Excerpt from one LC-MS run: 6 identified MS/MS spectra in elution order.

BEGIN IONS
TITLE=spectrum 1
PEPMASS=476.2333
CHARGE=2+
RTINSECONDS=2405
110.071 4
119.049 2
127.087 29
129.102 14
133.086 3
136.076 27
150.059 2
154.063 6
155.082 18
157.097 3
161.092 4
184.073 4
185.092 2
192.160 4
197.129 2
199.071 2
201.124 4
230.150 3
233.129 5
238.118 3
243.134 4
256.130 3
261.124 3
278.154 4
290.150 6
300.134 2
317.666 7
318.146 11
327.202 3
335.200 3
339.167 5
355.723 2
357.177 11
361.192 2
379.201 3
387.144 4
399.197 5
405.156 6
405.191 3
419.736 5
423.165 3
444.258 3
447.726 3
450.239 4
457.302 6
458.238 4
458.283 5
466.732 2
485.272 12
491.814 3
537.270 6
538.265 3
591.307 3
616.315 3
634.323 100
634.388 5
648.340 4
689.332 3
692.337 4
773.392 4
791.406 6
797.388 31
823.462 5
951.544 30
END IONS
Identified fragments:
y1: 150.06
y2: 278.15
y3: 379.20
y4: 450.24
y5: 537.27
y6: 634.32
y6++: 317.67
y7: 797.39
y7++: 399.20
y8++: 447.73
b2: 155.08
b3: 318.15
y2-NH3: 261.12
y3-H2O: 361.19
y6-H2O: 616.32
b3-H2O: 300.13
a2: 127.09
a3: 290.15
int PS-CO: 157.10
int PS: 185.09
int TK: 230.15
int PSA-H2O: 238.12
int PSA: 256.13
int PSAT: 357.18
int PSATK: 485.27
immonium Y: 136.08
Peptide candidates: {"GPYPSATKM": "99%"}
Mass error: -1.2 ppm; Matched intensity: 63%; Bond coverage: 8 of 8

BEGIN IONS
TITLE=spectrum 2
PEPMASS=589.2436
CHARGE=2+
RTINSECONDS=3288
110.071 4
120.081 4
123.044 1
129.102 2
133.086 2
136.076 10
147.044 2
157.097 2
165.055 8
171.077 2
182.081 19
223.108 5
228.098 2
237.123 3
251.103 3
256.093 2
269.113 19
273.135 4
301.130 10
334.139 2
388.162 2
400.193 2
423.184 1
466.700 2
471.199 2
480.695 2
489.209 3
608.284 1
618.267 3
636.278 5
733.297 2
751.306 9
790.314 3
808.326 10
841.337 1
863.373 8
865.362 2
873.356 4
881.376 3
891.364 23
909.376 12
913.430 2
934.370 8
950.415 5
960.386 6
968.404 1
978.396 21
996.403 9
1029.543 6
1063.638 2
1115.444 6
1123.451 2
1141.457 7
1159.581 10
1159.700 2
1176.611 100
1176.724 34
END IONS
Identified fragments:
y1: 182.08
y2: 269.11
b2: 301.13
b3: 388.16
b4: 489.21
b5: 636.28
b6: 751.31
b7: 808.33
b8: 909.38
b9: 996.40
y2-H2O: 251.10
b4-H2O: 471.20
b5-H2O: 618.27
b6-H2O: 733.30
b8-H2O: 891.36
b9-H2O: 978.40
a2: 273.14
a5: 608.28
a8: 881.38
immonium H: 110.07
immonium F: 120.08
immonium Y: 136.08
Peptide candidates: {"HYSTFDGTSY": "99%"}
Mass error: +0.2 ppm; Matched intensity: 42%; Bond coverage: 8 of 9

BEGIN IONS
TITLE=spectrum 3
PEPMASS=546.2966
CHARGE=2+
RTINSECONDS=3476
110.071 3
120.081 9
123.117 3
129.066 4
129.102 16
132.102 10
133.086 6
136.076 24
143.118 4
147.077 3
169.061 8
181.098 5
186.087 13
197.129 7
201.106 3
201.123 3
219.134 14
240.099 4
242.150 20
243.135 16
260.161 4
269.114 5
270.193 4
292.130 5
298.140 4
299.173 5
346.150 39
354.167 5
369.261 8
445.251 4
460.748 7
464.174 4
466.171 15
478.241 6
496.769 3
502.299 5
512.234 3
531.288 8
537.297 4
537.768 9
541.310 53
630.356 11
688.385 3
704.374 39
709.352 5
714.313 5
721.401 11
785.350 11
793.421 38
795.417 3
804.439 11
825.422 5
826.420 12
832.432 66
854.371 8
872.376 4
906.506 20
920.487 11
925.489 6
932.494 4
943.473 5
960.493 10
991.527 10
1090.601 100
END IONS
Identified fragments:
y1: 132.10
y2: 260.16
y4: 531.29
y5: 630.36
y6: 793.42
y7: 906.51
b2: 186.09
b3: 299.17
b7: 832.43
b8: 960.49
y2-H2O: 242.15
y2-NH3: 243.14
b2-NH3: 169.06
a7: 804.44
a8: 932.49
immonium Y: 136.08
Peptide candidates: {"GQIYVDRQL": "95%"}
Mass error: +1.4 ppm; Matched intensity: 35%; Bond coverage: 6 of 8

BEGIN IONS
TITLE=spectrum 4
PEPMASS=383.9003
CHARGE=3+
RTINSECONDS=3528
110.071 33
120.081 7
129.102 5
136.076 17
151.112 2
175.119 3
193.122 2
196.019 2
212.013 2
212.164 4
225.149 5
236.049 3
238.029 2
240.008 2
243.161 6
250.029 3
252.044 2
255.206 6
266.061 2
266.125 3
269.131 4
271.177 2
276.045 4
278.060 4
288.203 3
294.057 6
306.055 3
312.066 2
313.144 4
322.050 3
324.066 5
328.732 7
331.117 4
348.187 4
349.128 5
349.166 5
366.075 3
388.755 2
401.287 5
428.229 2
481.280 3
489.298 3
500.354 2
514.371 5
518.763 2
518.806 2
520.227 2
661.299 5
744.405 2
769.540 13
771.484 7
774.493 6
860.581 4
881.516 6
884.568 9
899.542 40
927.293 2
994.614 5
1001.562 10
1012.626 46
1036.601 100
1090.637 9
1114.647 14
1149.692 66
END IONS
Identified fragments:
y2: 288.20
y3: 401.29
y4: 514.37
y6: 769.54
y7: 884.57
y8: 1012.63
b2: 266.13
b4++: 269.13
y2-NH3: 271.18
y8-H2O: 994.61
b4-NH3: 520.23
b8-NH3: 1001.56
prec: 1149.69
immonium H: 110.07
Peptide candidates: {"HQDRVLIRL": "99%"}
Mass error: +1.1 ppm; Matched intensity: 37%; Bond coverage: 7 of 8

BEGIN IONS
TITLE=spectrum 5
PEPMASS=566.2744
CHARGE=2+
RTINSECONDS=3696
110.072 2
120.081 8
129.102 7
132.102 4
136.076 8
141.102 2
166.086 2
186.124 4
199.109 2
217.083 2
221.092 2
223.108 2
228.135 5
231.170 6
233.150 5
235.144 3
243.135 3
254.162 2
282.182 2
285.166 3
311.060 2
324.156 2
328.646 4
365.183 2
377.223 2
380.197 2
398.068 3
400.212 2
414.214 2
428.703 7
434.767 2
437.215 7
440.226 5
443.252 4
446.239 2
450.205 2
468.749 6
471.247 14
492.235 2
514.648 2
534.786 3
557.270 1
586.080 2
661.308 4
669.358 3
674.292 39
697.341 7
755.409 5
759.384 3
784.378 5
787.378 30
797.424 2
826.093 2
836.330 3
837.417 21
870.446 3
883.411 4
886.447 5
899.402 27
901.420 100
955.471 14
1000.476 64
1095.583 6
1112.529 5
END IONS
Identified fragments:
y1: 132.10
y2: 233.15
y6: 661.31
b2: 285.17
b3: 471.25
b5: 697.34
b6: 784.38
b7: 899.40
b7++: 450.21
a3: 443.25
prec-H2O++: 557.27
Peptide candidates: {"RQWPESDTL": "90%"}
Mass error: -1.2 ppm; Matched intensity: 15%; Bond coverage: 6 of 8
Another precursor seems to contribute: RPADSM[Oxidation]LNVL [z=2] - y2 231.17, b2 254.16, b4 440.23, b6 674.29, b7 787.38, b8 901.42

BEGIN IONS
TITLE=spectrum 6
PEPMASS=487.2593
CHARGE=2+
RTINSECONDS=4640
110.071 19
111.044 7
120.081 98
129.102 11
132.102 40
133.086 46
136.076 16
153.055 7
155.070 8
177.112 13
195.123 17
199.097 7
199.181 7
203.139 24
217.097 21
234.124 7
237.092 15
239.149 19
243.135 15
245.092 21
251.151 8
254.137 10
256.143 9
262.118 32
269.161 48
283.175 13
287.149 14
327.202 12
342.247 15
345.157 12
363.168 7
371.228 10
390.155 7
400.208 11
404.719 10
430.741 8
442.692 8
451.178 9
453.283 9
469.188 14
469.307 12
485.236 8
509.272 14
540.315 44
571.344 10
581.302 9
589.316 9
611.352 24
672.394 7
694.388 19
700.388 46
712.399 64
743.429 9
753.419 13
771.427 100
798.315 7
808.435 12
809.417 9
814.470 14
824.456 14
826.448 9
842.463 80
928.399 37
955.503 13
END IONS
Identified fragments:
y1: 132.10
y2: 269.16
y4: 453.28
y5: 540.32
y6: 611.35
y7: 712.40
y8: 826.45
b2: 262.12
b3: 363.17
y2-H2O: 251.15
y7-H2O: 694.39
y8-H2O: 808.44
y8-NH3: 809.42
y8-H2O++: 404.72
b2-NH3: 245.09
b3-H2O: 345.16
a2: 234.12
immonium H: 110.07
immonium F: 120.08
Peptide candidates: {"FNTASALHL": "99%"}
Mass error: +1.2 ppm; Matched intensity: 39%; Bond coverage: 7 of 8

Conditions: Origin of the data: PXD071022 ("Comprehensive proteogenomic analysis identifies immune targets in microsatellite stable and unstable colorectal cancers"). The origin of the sample is Homo sapiens. Sample conditions: material: primary tumor tissue (colon); clinical group: mucinous adenocarcinoma; extract: HLA class I peptides (W6/32 immunoprecipitation). No protease digestion was performed before the peptides were measured. The experiment used Orbitrap Ascend as its mass spectrometer.